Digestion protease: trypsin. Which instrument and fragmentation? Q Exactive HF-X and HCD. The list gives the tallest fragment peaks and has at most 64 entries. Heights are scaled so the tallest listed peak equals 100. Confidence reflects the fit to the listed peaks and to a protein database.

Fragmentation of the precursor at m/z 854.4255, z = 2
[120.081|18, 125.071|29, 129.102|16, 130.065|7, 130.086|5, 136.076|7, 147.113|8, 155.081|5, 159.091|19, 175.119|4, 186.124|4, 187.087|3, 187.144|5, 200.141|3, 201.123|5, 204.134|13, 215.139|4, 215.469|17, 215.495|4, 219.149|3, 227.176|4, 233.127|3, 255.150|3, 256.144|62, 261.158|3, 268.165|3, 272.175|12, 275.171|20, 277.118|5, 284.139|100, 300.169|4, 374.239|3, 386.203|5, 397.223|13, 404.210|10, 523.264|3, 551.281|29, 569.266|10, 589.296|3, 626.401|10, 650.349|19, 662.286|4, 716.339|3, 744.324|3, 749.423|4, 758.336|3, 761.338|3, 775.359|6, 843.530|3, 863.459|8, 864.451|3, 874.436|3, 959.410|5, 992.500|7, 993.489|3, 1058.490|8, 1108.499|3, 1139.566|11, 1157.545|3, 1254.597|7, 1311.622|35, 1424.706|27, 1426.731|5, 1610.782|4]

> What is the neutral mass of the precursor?
1706.836 Da [(m/z − 1.00728) × 2].

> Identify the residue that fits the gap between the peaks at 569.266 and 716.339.
Observed 147.073, residue mass 147.068, matched to phenylalanine (F).

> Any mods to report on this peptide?
No, none to report.

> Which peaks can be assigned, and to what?
120.081: imm. F, 129.102: y1-H2O, 130.086: y1-NH3, 147.113: y1, 159.091: imm. W, 186.124: y2-H2O, 204.134: y2, 256.144: a2, 272.175: int. WL-CO, 275.171: y3, 277.118: int. FE, 284.139: b2, 300.169: int. WL, 386.203: y4-H2O, 397.223: b3, 404.210: y4, 551.281: y5, 569.266: b5, 650.349: y6, 716.339: b6, 749.423: y7, 863.459: y8, 992.500: y9, 1058.490: b9, 1139.566: y10, 1254.597: y11, 1311.622: y12, 1424.706: y13, 1610.782: y14

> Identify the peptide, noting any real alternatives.
* PWLGDFENVVFEAGK (prob. 99%)